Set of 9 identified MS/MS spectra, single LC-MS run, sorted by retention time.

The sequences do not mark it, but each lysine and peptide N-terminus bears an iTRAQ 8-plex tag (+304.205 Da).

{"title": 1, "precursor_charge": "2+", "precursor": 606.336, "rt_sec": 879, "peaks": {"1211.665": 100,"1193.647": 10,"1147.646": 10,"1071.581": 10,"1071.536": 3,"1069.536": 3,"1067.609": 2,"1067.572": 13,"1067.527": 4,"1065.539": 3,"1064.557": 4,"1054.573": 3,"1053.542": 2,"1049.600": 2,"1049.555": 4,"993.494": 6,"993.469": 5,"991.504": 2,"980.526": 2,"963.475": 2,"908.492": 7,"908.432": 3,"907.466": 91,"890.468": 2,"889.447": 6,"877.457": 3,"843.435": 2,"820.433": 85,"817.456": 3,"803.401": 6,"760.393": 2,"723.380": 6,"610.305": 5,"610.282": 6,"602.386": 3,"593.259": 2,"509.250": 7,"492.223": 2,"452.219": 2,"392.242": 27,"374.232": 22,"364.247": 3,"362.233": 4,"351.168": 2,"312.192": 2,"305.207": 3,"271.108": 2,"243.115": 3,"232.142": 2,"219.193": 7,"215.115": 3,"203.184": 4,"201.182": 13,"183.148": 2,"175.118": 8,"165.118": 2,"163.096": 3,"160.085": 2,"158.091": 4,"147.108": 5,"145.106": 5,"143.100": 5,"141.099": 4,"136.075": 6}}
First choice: SPLTGGYGR (prob. 0.99)
Fragment assignments: immonium Y at 136.075, y1-NH3 at 158.091, y1 at 175.118, y2-NH3 at 215.115, y2 at 232.142, internal PLT at 312.192, a1 at 364.247, b1 at 392.242, y4 at 452.219, y5-NH3 at 492.223, y5 at 509.250, y6-NH3 at 593.259, b3 at 602.386, y6 at 610.305, y7 at 723.380, y8-NH3 at 803.401, b6 at 817.456, y8 at 820.433, b7 at 980.526, parent at 1211.665

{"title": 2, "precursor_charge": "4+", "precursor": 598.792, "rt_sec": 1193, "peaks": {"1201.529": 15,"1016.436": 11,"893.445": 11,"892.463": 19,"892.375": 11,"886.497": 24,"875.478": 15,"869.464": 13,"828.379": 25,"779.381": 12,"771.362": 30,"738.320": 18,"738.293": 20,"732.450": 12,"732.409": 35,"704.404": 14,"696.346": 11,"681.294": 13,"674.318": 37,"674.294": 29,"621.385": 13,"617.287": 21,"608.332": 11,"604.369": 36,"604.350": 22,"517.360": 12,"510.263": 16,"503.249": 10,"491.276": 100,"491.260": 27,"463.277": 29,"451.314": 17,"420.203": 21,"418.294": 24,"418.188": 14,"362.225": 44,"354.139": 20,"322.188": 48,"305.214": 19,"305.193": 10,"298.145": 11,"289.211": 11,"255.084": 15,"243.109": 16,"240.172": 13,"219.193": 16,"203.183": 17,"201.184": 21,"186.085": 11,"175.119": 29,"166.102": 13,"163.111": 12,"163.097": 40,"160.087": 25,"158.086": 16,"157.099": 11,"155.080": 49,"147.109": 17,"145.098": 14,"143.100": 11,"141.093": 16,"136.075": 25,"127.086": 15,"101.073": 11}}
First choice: GELQPGIQGGAGMGPGGGM[Oxidation]GMGR (prob. 0.85) or GELQPGIQGGAGMGPGGGMGM[Oxidation]GR (prob. 0.05)
Fragment assignments (first sequence): y1 at 175.119, internal GGA at 186.085, internal QGG at 243.109, whole tag at 305.214, y9^2 at 418.188, y4 at 420.203, a2 at 463.277, b2 at 491.276, internal PGIQGG at 510.263, b3 at 604.369, y7 at 681.294, b4 at 732.409, y8 at 738.293, y10-CH4SO at 828.379, b6-NH3 at 869.464, b6 at 886.497, y10 at 892.375, y12-CH4SO at 1016.436

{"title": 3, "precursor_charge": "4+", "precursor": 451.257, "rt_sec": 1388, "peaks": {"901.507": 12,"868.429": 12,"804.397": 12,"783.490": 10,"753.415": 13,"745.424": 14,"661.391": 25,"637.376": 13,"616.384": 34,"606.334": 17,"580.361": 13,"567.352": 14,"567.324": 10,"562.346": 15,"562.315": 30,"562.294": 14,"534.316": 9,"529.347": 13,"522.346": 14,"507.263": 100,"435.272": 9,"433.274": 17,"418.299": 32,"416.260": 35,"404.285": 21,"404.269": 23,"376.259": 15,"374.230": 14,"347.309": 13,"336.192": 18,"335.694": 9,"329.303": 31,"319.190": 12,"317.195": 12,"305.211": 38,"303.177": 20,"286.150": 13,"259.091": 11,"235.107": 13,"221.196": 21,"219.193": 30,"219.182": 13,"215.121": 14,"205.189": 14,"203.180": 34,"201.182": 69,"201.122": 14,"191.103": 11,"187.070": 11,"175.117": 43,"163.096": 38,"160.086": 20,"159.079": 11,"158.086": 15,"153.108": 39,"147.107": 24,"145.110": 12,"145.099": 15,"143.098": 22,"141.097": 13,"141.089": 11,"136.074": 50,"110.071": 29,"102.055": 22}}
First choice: VYADDQLIEK (prob. 0.90)
Fragment assignments: immonium E at 102.055, immonium Y at 136.074, b1 at 404.285, y2-H2O at 562.346, b2 at 567.352, y2 at 580.361, b4 at 753.415, b5 at 868.429

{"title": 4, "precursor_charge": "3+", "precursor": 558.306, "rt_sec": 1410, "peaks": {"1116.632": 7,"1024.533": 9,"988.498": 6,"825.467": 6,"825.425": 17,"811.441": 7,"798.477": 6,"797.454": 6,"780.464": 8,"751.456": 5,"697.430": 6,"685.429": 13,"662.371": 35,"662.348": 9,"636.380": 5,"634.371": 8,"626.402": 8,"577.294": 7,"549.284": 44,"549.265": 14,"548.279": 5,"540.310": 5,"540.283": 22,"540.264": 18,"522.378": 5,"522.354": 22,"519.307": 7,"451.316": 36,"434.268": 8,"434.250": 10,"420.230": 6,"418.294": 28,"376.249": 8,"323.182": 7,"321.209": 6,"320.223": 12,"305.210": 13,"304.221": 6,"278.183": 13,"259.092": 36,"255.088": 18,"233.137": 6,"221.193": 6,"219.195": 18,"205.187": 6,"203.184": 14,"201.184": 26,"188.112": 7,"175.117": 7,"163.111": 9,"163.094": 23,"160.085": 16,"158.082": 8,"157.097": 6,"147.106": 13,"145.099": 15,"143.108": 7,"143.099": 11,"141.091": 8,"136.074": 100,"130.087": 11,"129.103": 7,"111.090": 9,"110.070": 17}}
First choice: EDIYYYAK (prob. 0.99)
Fragment assignments: immonium Y at 136.074, whole tag at 305.210, b1 at 434.250, y1 at 451.316, y2 at 522.354, b2 at 549.284, a3 at 634.371, b3 at 662.371, y3 at 685.429, b4 at 825.425, b5 at 988.498

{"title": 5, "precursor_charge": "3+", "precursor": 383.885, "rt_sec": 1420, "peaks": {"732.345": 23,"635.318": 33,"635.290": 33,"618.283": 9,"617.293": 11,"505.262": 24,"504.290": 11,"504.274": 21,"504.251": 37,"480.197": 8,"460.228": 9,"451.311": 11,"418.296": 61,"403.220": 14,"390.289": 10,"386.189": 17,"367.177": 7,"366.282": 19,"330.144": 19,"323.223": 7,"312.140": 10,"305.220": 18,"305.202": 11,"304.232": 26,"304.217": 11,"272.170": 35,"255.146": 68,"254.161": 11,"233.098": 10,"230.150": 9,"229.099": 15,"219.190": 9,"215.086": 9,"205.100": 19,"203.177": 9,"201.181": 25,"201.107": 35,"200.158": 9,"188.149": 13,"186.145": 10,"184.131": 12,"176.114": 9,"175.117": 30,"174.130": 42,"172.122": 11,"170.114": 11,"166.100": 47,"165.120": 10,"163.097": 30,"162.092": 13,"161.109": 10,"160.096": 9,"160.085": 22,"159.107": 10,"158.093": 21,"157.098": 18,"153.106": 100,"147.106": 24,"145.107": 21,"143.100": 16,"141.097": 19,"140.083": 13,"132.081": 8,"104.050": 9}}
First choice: LPMTMPR (prob. 0.99)
Fragment assignments: immonium M at 104.050, y1-NH3 at 158.093, y1 at 175.117, y2-NH3 at 255.146, y2 at 272.170, internal PMT at 330.144, y3-NH3 at 386.189, y3 at 403.220, b1 at 418.296, y4 at 504.251, y5-H2O at 617.293, y5-NH3 at 618.283, y5 at 635.290, y6 at 732.345

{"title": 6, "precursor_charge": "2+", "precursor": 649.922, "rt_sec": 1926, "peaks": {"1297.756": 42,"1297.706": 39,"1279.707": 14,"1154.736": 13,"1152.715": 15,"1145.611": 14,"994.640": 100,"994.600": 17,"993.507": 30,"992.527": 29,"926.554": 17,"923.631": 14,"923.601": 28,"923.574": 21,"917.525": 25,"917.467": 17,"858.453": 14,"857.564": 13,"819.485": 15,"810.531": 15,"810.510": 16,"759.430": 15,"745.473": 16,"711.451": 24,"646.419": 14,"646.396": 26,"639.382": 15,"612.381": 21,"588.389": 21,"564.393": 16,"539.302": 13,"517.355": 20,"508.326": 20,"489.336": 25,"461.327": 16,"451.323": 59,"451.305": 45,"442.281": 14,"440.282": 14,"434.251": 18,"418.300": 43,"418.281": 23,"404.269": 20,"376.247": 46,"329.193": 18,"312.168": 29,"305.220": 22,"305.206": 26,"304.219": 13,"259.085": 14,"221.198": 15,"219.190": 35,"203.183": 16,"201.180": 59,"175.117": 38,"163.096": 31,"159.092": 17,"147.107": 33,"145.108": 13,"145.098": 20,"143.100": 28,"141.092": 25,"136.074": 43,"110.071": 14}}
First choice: ALVVGILPGR (prob. 0.99)
Fragment assignments: y1 at 175.117, y3-NH3 at 312.168, y3 at 329.193, b1 at 376.247, y4 at 442.281, b2 at 489.336, y6 at 612.381, y7 at 711.451, y8 at 810.510, b6 at 857.564, y9 at 923.601

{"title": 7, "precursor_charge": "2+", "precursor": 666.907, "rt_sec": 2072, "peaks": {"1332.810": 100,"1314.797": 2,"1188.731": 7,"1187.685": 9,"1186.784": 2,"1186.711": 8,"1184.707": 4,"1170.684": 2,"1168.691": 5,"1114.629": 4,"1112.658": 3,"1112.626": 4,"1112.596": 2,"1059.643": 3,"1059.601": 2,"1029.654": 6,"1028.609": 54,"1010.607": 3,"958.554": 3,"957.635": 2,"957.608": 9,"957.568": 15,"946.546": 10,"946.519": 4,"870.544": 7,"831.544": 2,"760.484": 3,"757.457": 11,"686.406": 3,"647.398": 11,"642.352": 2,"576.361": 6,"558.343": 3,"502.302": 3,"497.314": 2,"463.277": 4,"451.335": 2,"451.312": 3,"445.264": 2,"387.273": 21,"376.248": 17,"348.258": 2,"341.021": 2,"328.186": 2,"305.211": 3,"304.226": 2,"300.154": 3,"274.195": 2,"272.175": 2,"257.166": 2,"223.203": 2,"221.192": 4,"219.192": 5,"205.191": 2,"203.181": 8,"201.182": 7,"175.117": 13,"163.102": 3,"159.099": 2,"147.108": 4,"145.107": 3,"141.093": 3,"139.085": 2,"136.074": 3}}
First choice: ASIALADLVR (prob. 0.99)
Fragment assignments: y1 at 175.117, internal LAD at 300.154, whole tag at 305.211, internal DLV at 328.186, a1 at 348.258, b1 at 376.248, y3 at 387.273, b2-H2O at 445.264, b2 at 463.277, y4 at 502.302, b3 at 576.361, b4 at 647.398, y6 at 686.406, y7 at 757.457, b5 at 760.484, y8 at 870.544, b7 at 946.546, y9 at 957.568, b8 at 1059.643, parent at 1332.810

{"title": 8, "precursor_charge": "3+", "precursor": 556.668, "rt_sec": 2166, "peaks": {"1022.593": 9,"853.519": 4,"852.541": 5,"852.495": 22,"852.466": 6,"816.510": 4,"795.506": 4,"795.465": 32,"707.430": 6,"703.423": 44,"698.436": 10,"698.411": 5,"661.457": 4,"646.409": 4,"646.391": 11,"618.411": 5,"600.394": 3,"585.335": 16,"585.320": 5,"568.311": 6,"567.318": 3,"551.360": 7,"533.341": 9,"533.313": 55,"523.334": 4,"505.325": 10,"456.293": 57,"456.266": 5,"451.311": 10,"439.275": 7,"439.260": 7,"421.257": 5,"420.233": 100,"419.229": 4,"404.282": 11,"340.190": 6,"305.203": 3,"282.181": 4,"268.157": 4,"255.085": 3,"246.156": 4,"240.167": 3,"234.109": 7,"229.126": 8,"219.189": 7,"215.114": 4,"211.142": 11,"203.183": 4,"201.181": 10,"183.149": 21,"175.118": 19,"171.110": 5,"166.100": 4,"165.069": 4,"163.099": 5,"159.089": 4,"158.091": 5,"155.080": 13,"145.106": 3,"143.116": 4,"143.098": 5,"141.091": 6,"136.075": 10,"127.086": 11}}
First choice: DIIGIGPLEPIAR (prob. 0.99)
Fragment assignments: internal GP-CO at 127.086, internal GP at 155.080, y1-NH3 at 158.091, y1 at 175.118, internal PL-CO at 183.149, internal PL at 211.142, y2-NH3 at 229.126, y2 at 246.156, internal PIA at 282.181, b1 at 420.233, y4-NH3 at 439.260, y4 at 456.293, a2 at 505.325, b2 at 533.313, y5-H2O at 567.318, y5-NH3 at 568.311, y5 at 585.335, a3 at 618.411, b3 at 646.409, y6 at 698.411, b4 at 703.423, y7 at 795.465, b5 at 816.510, y8 at 852.495, y10 at 1022.593

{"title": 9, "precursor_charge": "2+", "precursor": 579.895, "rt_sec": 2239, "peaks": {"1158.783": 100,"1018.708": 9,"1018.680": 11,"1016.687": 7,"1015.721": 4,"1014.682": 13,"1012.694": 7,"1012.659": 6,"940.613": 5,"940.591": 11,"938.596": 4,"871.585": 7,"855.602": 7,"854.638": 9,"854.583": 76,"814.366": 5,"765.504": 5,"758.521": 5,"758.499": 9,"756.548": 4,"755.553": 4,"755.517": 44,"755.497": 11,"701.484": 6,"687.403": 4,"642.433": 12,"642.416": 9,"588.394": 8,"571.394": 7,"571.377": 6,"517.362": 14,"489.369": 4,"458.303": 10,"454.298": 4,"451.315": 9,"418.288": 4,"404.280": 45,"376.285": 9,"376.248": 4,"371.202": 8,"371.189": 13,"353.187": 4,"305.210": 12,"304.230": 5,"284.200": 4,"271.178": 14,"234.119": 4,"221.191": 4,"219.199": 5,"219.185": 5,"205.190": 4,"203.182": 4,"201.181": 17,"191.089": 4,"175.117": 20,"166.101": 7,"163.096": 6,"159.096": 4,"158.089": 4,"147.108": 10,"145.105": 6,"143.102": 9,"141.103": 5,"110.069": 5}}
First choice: VLAIGILR (prob. 0.99)
Fragment assignments: y1-NH3 at 158.089, y1 at 175.117, y2-NH3 at 271.178, whole tag at 305.210, a1 at 376.285, b1 at 404.280, y4 at 458.303, a2 at 489.369, b2 at 517.362, parent-NH3^2 at 571.377, y5 at 571.394, b3 at 588.394, y6 at 642.433, b4 at 701.484, y7 at 755.517, b5 at 758.499, b6 at 871.585, parent at 1158.783

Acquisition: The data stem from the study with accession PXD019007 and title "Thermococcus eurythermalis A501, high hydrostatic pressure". Taxon: Thermococcus eurythermalis. Quantitative proteomics of the hyperthermophilic, piezophilic archaeon Thermococcus eurythermalis A501 under extreme stresses, here high hydrostatic pressure. Cells grown at 40 MPa (at 85°C and 95°C) were compared with the optimal condition (85°C, pH 7, 2.3% NaCl, 10 MPa), using quadruplicate cultures and 8-plex iTRAQ labelling. Recorded for this sample: strain: A501; material: cells; medium: Thermococcales rich medium; genome: CP008887-CP008888. enzyme=trypsin. The mass spectrometer was TripleTOF 5600.